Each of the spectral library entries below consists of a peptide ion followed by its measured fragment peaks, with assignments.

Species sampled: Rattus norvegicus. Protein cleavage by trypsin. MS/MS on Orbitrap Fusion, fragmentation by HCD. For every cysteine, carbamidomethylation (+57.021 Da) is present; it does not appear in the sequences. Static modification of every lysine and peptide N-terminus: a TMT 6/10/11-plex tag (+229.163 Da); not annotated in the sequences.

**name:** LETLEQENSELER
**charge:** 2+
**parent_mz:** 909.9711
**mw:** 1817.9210
(158.092,9) y1-NH3;
(173.150,5);
(175.119,42) y1;
(176.160,4);
(181.598,4);
(185.092,4);
(186.153,9);
(187.144,5) TL-CO internal;
(188.160,12);
(195.076,5);
(199.071,4) SE-H2O internal;
(202.082,5) NS internal;
(212.103,4);
(213.087,8);
(215.139,11) TL internal;
(217.082,3) SE internal;
(226.119,4);
(230.170,100) whole tag;
(240.098,11) EQ-H2O internal;
(241.082,8);
(243.134,13) LE internal;
(248.181,11);
(258.108,9) EQ internal;
(269.125,8);
(287.135,5) y2-NH3;
(304.162,6) y2;
(313.115,5) ENS-H2O internal;
(315.259,20) a1;
(326.171,6) ETL-H2O internal;
(331.125,7) ENS internal;
(343.255,21) b1;
(344.182,4) ETL internal;
(345.198,3);
(352.114,4);
(355.125,4);
(371.193,4) LEQ internal;
(376.276,3);
(382.209,3);
(400.219,5) y3-NH3;
(417.246,12) y3;
(424.147,6);
(444.303,12) a2;
(472.297,30) b2;
(529.319,5);
(545.350,9) a3;
(546.289,3) y4;
(555.334,5) b3-H2O;
(573.345,28) b3;
(633.321,5) y5;
(658.435,7) a4;
(668.419,3) b4-H2O;
(685.372,4);
(686.429,16) b4;
(703.384,5);
(730.337,4) y6-NH3;
(747.365,5) y6;
(787.478,4) a5;
(815.472,16) b5;
(943.530,7) b6;
(1004.465,4) y8;
(1073.575,4);
(1247.594,4);
(1348.641,6);
(1477.682,5)
END
ID confidence: 99%